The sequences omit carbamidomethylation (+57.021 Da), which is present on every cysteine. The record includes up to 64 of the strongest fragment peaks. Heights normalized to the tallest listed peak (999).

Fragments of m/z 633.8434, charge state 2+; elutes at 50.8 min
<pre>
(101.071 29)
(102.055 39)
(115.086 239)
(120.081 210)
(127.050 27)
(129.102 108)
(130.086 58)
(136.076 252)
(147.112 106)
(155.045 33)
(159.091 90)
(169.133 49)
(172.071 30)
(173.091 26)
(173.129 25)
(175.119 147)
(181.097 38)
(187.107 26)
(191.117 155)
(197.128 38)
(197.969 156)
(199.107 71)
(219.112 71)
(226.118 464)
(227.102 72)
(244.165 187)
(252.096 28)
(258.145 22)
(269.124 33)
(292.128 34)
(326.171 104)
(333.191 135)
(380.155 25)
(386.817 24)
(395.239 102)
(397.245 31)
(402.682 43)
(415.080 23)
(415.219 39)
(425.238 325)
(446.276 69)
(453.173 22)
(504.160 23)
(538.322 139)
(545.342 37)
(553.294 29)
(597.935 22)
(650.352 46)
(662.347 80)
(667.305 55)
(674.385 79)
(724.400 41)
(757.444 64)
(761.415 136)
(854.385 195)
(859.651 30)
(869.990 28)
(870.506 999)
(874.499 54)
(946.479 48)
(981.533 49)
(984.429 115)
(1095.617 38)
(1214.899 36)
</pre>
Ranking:
1. GNPQPVEVIWK [99%]
Molecular formula: C59H91N15O16
Bond coverage: 8 of 10
Observed mass: 1265.672 Da
Residues the ladder does not order: G1-N2, P5-V6
Peaks accounted for: 147.112 y1, 333.191 y2, 446.276 y3, 545.342 y4, 674.385 y5, 870.506 y7, 1095.617 y9, 172.071 b2, 269.124 b3, 129.102 y1-H2O, 130.086 y1-NH3, 981.533 y8-NH3, 155.045 b2-NH3, 252.096 b3-NH3, 380.155 b4-NH3, 326.171 internal PVE, 425.238 internal PVEV, 538.322 internal PVEVI, 650.352 internal PQPVEV, 724.400 internal PVEVIW, 101.071 imm Q, 102.055 imm E, 159.091 imm W

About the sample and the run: The sample is from Schistosoma mansoni. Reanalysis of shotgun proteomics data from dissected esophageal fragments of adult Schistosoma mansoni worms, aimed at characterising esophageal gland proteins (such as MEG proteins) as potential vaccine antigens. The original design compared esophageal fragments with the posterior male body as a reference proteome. Conditions of this sample: material: esophageal fragment of adult worm; time: adult, 45 days after mouse infection. Proteins were digested with trypsin. Spectra from Q Exactive HF.